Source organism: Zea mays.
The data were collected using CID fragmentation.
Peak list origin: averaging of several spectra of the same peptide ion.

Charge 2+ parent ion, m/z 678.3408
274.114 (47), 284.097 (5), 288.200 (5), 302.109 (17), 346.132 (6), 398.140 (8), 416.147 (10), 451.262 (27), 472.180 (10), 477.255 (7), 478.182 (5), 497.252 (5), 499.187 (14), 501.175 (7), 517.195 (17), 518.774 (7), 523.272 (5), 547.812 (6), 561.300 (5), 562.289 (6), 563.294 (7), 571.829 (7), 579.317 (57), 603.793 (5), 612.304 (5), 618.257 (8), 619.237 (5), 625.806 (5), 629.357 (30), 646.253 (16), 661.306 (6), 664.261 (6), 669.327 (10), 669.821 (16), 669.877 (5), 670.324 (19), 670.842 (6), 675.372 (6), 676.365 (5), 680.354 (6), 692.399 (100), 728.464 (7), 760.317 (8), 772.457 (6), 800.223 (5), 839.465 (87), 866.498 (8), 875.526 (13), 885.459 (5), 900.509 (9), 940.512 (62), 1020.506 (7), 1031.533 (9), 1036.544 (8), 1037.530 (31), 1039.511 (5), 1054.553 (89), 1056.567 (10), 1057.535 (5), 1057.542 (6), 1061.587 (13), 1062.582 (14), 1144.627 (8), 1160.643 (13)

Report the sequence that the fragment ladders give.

The neutral mass is 1354.667 Da for the 2+ precursor at m/z 678.3408.

y series, C-terminal residue first, counted from water plus a proton (19.018):
y2 288.200: +269.182 = a gap consistent with L/I + R
y3 451.262: +163.062 = Y
y4 579.317: +128.055 = Q
y5 692.399: +113.082 = L/I
y6 839.465: +147.066 = F
y7 940.512: +101.047 = T
y8 1054.553: +114.041 = N
MH+ exceeds the last y ion by 301.12, corresponding to a gap consistent with D + W

b series, reading in from the N-terminus, initial value a proton (1.007):
b2 302.109: +301.102 = a gap consistent with D + W
b3 416.147: +114.038 = N
b4 517.195: +101.048 = T
b5 664.261: +147.066 = F

Sequence with mass gaps: [gap 301.102]NTFLQY[gap 269.182]. Read L as L or I.

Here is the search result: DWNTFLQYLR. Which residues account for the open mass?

Gap 301.102 -> DW (301.106)
Gap 269.182 -> LR (269.185)
Calculated mass 1354.667 Da; observed 1354.667 Da.

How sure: very strong
Fragment matches: 274.114 = a2; 284.097 = b2-H2O; 288.200 = y2; 302.109 = b2; 398.140 = b3-H2O; 416.147 = b3; 451.262 = y3; 499.187 = b4-H2O; 517.195 = b4; 518.774 = y8-H2O²⁺; 561.300 = y4-H2O; 562.289 = y4-NH3; 579.317 = y4; 612.304 = y9-NH3²⁺; 646.253 = b5-H2O; 664.261 = b5; 669.327 = prec-H2O²⁺; 669.821 = prec-NH3²⁺; 670.324 = prec-NH3²⁺ isotope; 675.372 = y5-NH3; 676.365 = y5-NH3 isotope; 692.399 = y5; 760.317 = b6-NH3; 839.465 = y6; 940.512 = y7; 1036.544 = y8-H2O; 1037.530 = y8-NH3; 1054.553 = y8